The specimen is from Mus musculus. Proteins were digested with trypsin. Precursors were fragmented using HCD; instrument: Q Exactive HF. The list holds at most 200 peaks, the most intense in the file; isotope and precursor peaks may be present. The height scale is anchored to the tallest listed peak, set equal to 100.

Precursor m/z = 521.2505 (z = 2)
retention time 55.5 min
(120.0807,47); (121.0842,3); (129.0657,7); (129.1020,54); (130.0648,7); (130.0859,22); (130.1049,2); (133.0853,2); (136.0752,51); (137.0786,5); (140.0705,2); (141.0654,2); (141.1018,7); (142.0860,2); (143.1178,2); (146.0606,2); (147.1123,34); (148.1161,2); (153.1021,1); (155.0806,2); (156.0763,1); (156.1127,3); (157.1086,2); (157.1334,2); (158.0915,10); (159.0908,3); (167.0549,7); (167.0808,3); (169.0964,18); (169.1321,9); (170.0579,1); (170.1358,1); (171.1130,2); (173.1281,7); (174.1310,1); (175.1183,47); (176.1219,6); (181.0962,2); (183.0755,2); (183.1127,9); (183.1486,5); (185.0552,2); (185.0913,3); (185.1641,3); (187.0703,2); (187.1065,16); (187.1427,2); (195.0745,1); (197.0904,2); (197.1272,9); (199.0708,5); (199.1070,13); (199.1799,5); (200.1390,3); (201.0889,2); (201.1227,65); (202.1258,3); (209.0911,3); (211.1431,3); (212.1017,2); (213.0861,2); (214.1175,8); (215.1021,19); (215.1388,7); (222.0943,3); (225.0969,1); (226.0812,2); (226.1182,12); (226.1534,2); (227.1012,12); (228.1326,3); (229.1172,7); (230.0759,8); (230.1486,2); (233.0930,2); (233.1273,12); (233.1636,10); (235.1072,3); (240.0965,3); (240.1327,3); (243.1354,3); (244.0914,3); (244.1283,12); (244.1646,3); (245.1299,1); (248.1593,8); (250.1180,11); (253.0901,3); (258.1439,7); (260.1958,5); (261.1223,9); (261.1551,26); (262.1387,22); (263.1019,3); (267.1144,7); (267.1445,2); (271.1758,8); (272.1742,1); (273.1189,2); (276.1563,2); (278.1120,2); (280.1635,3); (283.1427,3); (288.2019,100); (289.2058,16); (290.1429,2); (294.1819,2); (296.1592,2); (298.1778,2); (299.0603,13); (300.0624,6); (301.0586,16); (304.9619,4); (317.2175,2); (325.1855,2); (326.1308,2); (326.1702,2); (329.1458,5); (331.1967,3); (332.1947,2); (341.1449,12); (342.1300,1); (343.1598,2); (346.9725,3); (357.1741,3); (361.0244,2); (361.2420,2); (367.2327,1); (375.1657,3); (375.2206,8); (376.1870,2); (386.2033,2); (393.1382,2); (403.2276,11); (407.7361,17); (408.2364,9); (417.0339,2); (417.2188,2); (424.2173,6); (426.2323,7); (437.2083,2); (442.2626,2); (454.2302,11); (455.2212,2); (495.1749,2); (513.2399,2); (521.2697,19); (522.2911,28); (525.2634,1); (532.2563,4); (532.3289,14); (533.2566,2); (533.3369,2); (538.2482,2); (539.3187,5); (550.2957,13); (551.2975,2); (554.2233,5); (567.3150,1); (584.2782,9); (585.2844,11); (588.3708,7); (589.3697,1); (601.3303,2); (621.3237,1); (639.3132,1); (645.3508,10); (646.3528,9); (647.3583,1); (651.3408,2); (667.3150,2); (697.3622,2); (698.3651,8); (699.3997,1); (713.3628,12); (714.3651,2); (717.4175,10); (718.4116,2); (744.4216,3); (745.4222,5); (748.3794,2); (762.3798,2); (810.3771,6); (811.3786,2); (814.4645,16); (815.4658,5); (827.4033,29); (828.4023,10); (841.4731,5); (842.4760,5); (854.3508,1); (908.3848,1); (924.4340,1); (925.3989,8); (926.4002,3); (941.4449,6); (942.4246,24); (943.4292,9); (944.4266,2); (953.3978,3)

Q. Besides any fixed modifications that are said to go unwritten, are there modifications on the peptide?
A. The answer is no.

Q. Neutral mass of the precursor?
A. First m/z − 1.00728, then × 2: 1040.486 Da.

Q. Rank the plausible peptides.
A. VDNYFDLR
Confidence in the match: 0.99

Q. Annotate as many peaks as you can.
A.
ion	m/z
imm. F	120.0807
imm. F+i	121.0842
imm. Y	136.0752
imm. Y+i	137.0786
y1-H2O	157.1086
y1-NH3	158.0915
y1	175.1183
y1+i	176.1219
a2	187.1065
b2-H2O	197.0904
b2	215.1021
y2-NH3	271.1758
y2	288.2019
y2+i	289.2058
b3	329.1458
internal-FDL	376.1870
y3-NH3	386.2033
internal-DNY	393.1382
y3	403.2276
y4	550.2957
y4+i	551.2975
y5	713.3628
y5+i	714.3651
y6-NH3	810.3771
y6-NH3+i	811.3786
y6	827.4033
y6+i	828.4023
y7-NH3	925.3989
y7-NH3+i	926.4002
y7	942.4246
y7+i	943.4292
y7+2i	944.4266

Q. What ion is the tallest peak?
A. The ion at m/z 288.2019 is y2, corresponding to the last 2 residues (LR), charge 1+.

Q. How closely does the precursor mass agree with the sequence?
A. The calculated m/z comes out at 521.2536, for an error of -6.0 ppm.

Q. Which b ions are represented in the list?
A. b2 and b3.

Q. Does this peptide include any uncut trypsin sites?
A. No.